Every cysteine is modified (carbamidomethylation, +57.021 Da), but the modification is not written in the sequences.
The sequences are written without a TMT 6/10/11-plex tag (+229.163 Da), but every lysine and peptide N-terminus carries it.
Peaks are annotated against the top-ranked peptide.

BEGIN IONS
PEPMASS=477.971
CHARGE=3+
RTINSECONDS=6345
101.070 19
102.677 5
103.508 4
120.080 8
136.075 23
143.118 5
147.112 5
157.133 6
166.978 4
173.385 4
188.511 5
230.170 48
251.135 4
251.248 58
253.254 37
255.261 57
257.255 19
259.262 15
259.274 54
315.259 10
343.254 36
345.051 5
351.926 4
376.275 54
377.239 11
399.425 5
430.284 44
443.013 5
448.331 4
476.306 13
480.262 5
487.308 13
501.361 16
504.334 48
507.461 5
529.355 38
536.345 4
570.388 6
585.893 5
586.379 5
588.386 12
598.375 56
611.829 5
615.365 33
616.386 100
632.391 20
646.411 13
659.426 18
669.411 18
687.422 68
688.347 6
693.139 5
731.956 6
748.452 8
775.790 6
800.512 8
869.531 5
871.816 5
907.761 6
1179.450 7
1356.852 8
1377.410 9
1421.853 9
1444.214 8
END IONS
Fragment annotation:
m/z 101.07: imm(Q)
m/z 230.17: whole tag
m/z 315.26: a1
m/z 343.25: b1
m/z 376.28: y1
m/z 430.28: b2
m/z 487.31: y2-NH3
m/z 501.36: a3
m/z 504.33: y2
m/z 529.36: b3
m/z 598.38: b4-H2O
m/z 615.37: y3-NH3
m/z 616.39: b4
m/z 632.39: y3
m/z 659.43: a5
m/z 669.41: b5-H2O
m/z 687.42: b5
m/z 800.51: b6
Likeliest peptide: ISVSALQQK
Est. probability: 99%
Modifications: only the fixed ones | Chemical formula: C58[13C]8H116N14[15N]2O18 | Calculated monoisotopic mass: 1430.8863 Da | Explained intensity: 56% | From protein: Calponin-homology (CH) domain-containing protein (MGAL_10B092334B, A0A8B6CEG0) | Position in protein: 2420-2428 | Protein's organism: Mytilus galloprovincialis | Precursor neutral mass: 1430.891 Da

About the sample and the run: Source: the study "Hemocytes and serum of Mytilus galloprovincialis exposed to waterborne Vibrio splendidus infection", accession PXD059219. Origin (species): Mytilus galloprovincialis. Sample details: run type: fraction series; material: hemocytes; tmt mix: 5 control and 5 Vibrio splendidus infected pools; fraction: high pH fraction 7. Cleaved with trypsin. Instrument: LTQ Orbitrap Elite.